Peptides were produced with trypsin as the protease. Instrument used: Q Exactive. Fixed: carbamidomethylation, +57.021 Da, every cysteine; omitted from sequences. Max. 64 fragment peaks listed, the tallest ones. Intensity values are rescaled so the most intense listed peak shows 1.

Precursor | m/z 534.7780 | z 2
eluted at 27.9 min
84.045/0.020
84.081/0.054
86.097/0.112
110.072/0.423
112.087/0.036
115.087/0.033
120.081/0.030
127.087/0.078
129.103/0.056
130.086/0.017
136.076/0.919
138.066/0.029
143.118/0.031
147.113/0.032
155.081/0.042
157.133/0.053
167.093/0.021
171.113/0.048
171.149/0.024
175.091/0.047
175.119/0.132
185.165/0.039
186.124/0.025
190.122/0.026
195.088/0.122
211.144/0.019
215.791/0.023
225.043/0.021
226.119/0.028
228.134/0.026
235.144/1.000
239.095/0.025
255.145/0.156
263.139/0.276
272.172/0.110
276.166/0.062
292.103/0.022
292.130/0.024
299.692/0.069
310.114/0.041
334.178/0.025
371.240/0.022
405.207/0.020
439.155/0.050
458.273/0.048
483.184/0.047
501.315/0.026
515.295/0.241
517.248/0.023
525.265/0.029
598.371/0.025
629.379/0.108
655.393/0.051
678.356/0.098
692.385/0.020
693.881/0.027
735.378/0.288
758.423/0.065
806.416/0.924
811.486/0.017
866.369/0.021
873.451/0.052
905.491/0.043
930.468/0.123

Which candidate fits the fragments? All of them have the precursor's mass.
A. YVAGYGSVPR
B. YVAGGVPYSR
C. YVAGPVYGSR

YVAGYGSVPR, choice A. Matched b and y ions stand at 11 for A, 7 for B and 7 for C.

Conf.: confident
Fragment matches: 235.144: a2, 806.416: y8, 136.076: imm(Y), 735.378: y7, 263.139: b2, 515.295: y5, 255.145: y2-NH3, 175.119: y1, 272.172: y2, 678.356: y6, 171.113: int(VA), 458.273: y4, 905.491: y9, 112.087: imm(R-NH3), 143.118: int(VA-CO), 228.134: int(VAG), 334.178: b3, 292.130: int(AGY), 371.240: y3